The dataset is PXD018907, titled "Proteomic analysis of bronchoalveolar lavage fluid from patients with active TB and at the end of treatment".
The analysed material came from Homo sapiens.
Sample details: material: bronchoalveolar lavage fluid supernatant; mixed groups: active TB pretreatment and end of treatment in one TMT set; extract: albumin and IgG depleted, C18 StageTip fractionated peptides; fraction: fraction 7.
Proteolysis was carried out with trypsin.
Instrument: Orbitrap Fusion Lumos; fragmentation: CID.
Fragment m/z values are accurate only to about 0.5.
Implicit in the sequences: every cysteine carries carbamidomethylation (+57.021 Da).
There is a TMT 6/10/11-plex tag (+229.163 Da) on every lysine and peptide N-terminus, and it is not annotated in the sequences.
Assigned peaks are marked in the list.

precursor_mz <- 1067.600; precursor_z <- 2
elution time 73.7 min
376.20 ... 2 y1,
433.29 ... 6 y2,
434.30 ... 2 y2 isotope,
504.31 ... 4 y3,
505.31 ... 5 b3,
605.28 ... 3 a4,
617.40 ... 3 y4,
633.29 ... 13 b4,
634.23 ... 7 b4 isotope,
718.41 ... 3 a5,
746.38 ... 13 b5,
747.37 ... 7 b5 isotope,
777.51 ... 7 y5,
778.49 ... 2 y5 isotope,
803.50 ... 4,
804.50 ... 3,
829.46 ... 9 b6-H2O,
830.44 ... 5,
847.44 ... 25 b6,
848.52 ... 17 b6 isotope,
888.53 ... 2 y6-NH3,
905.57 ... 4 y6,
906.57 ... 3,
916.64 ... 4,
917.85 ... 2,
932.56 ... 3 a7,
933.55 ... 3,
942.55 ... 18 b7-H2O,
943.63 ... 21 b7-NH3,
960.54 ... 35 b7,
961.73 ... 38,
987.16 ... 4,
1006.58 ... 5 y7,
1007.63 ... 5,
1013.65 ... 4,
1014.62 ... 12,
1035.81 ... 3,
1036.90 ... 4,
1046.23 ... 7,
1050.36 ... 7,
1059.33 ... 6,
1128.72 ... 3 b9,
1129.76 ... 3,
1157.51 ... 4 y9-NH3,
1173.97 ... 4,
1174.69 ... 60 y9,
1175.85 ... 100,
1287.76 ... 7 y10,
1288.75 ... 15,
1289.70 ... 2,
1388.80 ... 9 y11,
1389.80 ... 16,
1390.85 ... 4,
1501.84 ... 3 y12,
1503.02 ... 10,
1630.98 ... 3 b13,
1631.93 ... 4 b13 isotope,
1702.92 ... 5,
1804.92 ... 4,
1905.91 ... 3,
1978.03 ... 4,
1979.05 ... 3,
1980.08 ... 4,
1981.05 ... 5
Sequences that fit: {"TSSQLTLPATQCLAGK": "confident, 99%"}
Modified residues: only the fixed ones | Theoretical neutral mass: 2133.1869 Da | Bonds covered: 12 of 15 | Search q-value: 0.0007 | Protein: Immunoglobulin heavy constant alpha 1 (IGHA1, P01876) | Location: 66-81 | Species: Homo sapiens | Measured neutral mass: 2133.185 Da | Residues whose order the peaks leave open: T1-S3, P8-A9